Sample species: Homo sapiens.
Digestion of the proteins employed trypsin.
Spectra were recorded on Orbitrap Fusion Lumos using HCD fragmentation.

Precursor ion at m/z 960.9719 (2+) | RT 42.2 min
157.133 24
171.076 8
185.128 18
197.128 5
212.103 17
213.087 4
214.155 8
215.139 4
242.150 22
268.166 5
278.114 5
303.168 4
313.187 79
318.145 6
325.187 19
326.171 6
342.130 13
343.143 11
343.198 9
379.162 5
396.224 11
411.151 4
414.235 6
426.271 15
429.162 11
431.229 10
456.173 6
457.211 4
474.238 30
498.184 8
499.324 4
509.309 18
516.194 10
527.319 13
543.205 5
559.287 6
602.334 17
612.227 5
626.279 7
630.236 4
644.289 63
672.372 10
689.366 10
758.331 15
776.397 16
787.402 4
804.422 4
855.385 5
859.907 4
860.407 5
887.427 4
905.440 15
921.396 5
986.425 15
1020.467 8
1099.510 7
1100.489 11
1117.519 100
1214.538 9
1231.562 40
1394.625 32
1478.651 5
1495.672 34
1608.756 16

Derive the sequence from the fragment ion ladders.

The 2+ precursor ion, m/z 960.9719, has neutral mass 1919.929 Da.

The y-ion series, read from the C-terminus, with a start of 19.018 (water plus a proton):
y 474.238: +455.220 = a gap, left open
y 602.334: +128.096 = K
y 689.366: +87.032 = S
y 776.397: +87.031 = S
y 905.440: +129.043 = E
y 1020.467: +115.027 = D
y 1117.519: +97.052 = P
y 1231.562: +114.043 = N
y 1394.625: +163.063 = Y
y 1495.672: +101.047 = T
y 1608.756: +113.084 = L/I
Intact peptide (MH+) less the final y ion: 312.18 = a gap, left open

Starting from a proton (1.007), the b series reads from the N-terminus:
b2 185.128: +184.121 = tentatively A + L/I, order unknown
b3 313.187: +128.059 = Q
b4 426.271: +113.084 = L/I
b5 527.319: +101.048 = T
b7 804.422: +277.103 = tentatively N + Y, order unknown

Combined: {184.121}QLTYNPDESSK{455.220}. These steps give only the mass of each gap. L = Leu or Ile.

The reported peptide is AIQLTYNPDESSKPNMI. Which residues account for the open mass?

AI weighs 184.121, for the gap of 184.121.
PNMI weighs 455.220, for the gap of 455.220.
The whole peptide comes to 1919.930 Da, against 1919.929 measured.

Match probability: 0.99
Peak identities: 1117.519 -> y10, 313.187 -> b3, 644.289 -> internal-PDESSK, 1231.562 -> y11, 1495.672 -> y13, 1394.625 -> y12, 474.238 -> y4, 157.133 -> a2, 242.150 -> internal-IQ, 325.187 -> internal-QLT-H2O, 185.128 -> b2, 509.309 -> b5-H2O, 212.103 -> internal-NP, 602.334 -> y5, 776.397 -> y7, 1608.756 -> y14, 905.440 -> y8, 426.271 -> b4, 342.130 -> internal-PDE, 527.319 -> b5, 343.143 -> internal-PNM, 1100.489 -> y10-NH3, 429.162 -> internal-PDES, 516.194 -> internal-PDESS, 672.372 -> b6-H2O, 689.366 -> y6, 343.198 -> internal-QLT, 1214.538 -> y11-NH3, 214.155 -> internal-IQ-CO, 1020.467 -> y9, 1099.510 -> y10-H2O, 456.173 -> internal-NPDE, 278.114 -> internal-YN, 197.128 -> internal-LT-H2O, 1478.651 -> y13-NH3, 379.162 -> internal-TYN, 860.407 -> y15-H2O++ M+1, 804.422 -> b7, 213.087 -> internal-PD, 215.139 -> internal-LT, 457.211 -> y4-NH3, 787.402 -> b7-NH3, 303.168 -> internal-SSK, 859.907 -> y15-H2O++, 887.427 -> y8-H2O, 499.324 -> a5